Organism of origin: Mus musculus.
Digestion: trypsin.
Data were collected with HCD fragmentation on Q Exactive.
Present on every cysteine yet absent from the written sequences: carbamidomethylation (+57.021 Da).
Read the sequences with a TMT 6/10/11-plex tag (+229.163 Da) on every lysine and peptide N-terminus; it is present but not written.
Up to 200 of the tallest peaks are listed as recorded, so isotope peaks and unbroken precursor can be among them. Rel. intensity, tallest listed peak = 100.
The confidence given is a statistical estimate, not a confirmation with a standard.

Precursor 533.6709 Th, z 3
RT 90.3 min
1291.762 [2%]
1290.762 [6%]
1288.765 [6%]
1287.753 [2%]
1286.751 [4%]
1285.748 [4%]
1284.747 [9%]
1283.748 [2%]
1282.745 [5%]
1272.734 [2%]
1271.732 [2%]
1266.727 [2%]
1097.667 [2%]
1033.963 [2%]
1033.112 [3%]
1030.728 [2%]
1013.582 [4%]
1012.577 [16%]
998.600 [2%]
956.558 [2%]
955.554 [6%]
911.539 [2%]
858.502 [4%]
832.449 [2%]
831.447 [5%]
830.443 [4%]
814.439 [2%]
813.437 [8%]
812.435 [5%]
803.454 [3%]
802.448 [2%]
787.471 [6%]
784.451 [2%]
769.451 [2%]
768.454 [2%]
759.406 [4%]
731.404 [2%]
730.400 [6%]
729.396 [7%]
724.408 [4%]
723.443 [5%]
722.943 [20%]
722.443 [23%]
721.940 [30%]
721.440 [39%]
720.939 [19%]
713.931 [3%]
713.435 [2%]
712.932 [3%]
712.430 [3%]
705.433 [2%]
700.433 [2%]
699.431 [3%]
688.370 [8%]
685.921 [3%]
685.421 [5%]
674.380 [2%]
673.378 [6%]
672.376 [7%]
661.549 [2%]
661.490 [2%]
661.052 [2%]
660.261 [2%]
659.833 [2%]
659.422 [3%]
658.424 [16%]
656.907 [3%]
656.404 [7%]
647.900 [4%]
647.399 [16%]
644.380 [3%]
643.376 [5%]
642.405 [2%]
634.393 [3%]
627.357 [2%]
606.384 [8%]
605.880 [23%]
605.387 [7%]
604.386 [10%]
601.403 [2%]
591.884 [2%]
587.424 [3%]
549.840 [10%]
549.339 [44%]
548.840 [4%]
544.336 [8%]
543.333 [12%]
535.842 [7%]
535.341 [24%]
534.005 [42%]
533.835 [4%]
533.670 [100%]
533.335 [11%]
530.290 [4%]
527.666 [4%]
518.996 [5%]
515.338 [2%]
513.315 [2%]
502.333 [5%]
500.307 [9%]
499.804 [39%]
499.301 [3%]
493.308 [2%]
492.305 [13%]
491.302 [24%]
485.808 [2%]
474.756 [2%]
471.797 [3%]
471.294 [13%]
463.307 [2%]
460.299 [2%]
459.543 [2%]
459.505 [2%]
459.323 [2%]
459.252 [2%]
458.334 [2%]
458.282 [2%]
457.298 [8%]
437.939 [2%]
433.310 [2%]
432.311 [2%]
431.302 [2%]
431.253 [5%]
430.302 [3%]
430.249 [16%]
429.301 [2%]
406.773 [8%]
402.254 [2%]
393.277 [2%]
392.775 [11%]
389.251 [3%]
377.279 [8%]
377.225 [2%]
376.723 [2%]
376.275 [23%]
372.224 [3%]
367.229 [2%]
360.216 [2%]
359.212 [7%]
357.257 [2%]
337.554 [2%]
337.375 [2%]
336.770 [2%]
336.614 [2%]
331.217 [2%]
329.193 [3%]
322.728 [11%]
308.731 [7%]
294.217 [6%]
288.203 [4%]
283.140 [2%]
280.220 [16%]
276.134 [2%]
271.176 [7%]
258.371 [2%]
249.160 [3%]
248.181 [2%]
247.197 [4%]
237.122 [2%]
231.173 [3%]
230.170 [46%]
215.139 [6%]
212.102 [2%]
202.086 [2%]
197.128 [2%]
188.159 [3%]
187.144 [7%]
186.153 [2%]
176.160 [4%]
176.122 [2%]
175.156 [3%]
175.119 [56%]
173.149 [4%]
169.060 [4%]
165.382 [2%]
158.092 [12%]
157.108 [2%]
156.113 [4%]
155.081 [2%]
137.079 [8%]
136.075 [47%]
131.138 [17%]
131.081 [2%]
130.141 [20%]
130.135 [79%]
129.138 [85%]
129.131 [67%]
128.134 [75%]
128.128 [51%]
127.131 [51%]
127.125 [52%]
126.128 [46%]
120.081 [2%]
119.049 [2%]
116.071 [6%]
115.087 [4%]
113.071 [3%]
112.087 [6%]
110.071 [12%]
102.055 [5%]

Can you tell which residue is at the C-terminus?
R, that is, arginine.

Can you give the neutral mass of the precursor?
The value is 1597.991 Da, the product of (m/z − 1.00728) and 3.

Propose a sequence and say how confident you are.
KGPAEGVLTLR, probability 99%

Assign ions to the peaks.
p+++ at 533.670, tag reporter at 129.138, tag reporter at 130.135, tag reporter at 128.134, tag reporter at 129.131, y1 at 175.119, tag reporter at 127.125, tag reporter at 127.131, tag reporter at 128.128, tag reporter at 126.128, intact tag at 230.170, b7++ at 549.339, p+++ iso1 at 534.005, b6++ at 499.804, b8++ at 605.880, tag reporter at 130.141, tag reporter at 131.138, y6 at 658.424, y10 at 1012.577, b9-H2O++ at 647.399, b5++ at 471.294, y1-NH3 at 158.092, b2++ at 322.728, b7++ iso1 at 549.840, b6++ iso1 at 500.307, b4++ at 406.773, b8++ iso1 at 606.384, b9++ at 656.404, y2-NH3 at 271.176, y9 at 955.554, b1++ at 294.217, y7 at 787.471, imm R-NH3 at 112.087, y4 at 502.333, imm E at 102.055, y8 at 858.502, y2 at 288.203, b9-H2O++ iso1 at 647.900, p-H2O+++ at 527.666, y10 iso1 at 1013.582, y3-NH3 at 372.224, y6 iso1 at 659.422, b9++ iso1 at 656.907, b5++ iso1 at 471.797, y3 at 389.251, intact tag iso1 at 231.173, b1 at 587.424, y1-H2O at 157.108, y7-H2O at 769.451, b7 at 1097.667, y9 iso1 at 956.558, b6 at 998.600, y1 iso1 at 176.122, y5 at 601.403

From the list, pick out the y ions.
y1, y2, y3, y4, y5, y6, y7, y8, y9 and y10.

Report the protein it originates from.
Epidermal growth factor receptor kinase substrate 8-like protein 2 (Eps8l2, Q99K30), residues 298 to 308.

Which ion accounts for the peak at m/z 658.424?
m/z 658.424: y6, the last 6 residues (GVLTLR), charge 1+.

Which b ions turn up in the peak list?
b1, b2, b4, b5, b6, b7, b8 and b9.